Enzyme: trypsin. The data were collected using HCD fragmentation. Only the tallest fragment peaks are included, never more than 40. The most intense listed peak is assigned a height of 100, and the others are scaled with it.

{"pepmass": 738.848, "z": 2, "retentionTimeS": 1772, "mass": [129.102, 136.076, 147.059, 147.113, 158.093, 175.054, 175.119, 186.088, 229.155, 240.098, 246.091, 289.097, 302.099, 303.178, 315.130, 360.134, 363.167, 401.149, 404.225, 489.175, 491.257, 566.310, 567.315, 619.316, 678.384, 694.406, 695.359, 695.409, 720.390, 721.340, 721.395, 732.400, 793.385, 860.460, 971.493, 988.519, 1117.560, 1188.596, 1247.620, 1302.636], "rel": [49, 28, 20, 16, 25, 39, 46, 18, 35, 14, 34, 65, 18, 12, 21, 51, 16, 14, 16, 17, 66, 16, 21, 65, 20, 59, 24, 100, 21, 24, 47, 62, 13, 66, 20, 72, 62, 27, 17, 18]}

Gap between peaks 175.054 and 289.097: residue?
The residue matching the gap of 114.043 is asparagine (N), residue mass 114.043.

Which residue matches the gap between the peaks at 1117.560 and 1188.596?
Observed difference: 71.036. Matching residue: alanine (A). Residue mass: 71.037.

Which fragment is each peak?
y_8 (988.519); y_4 (491.257); y_7 (860.460); y_5 (619.316); b_2 (289.097); y_9 (1117.560); y_6 (732.400); b_3 (360.134); y_1 (175.119); b_1 (175.054); y_10 (1188.596); y_1-NH3 (158.093); NAE internal (315.130); y_8-NH3 (971.493); a_1 (147.059); NA internal (186.088); y_11 (1302.636); b_4 (489.175); y_3 (404.225); y_2 (303.178)

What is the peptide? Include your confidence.
[Carbamyl]-MNAEQQLQSTQR
Chance of being right: 99%

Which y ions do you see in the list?
y1, y2, y3, y4, y5, y6, y7, y8, y9, y10 and y11.